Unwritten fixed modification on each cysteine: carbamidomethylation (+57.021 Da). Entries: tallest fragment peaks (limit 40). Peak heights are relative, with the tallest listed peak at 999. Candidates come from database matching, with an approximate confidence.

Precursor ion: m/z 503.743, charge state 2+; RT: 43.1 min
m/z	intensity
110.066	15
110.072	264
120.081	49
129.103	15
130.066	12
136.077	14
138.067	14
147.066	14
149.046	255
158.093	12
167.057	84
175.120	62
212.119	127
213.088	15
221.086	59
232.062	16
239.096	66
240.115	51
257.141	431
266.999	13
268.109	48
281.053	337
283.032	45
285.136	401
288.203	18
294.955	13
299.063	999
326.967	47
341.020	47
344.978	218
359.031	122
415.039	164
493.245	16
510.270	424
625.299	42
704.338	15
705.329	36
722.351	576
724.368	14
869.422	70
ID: HFPDFSTR [firm]
Molecular formula: C46H63N13O13
Theoretical neutral mass: 1005.4668 Da
Intensity explained: 46%
Taxon: Homo sapiens
Observed mass: 1005.471 Da
Order taken from the database: F5-T7
Ions assigned:
110.072,imm. H
120.081,imm. F
158.093,y1-NH3
175.120,y1
213.088,int PD
257.141,a2
285.136,b2
493.245,y4-NH3
510.270,y4
625.299,y5
704.338,y6-H2O
705.329,y6-NH3
722.351,y6
869.422,y7

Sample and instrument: The sample was taken from Homo sapiens. How were the ions fragmented? By HCD.